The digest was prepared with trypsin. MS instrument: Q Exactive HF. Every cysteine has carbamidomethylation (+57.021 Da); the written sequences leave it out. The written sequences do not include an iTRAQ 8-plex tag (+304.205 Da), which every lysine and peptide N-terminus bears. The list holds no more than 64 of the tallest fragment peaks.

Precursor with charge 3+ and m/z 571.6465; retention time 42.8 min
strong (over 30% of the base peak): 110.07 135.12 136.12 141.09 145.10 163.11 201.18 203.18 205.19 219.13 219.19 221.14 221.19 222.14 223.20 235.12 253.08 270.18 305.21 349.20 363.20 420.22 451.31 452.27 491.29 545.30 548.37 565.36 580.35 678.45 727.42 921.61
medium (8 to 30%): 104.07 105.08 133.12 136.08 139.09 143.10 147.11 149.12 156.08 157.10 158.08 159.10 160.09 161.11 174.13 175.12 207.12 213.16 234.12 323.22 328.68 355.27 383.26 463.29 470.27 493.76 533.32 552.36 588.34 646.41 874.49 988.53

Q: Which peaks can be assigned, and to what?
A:
491.29  b1
451.31  y1
110.07  imm(H)
420.22  b4^2
363.20  b3^2
305.21  tag ion
727.42  y3
580.35  y2
463.29  a1
493.76  b5^2
588.34  b2
874.49  y4
988.53  y5

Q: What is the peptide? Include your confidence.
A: WPHNFFEK
Posterior probability: 99%

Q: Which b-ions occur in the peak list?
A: b1, b2, b3, b4 and b5.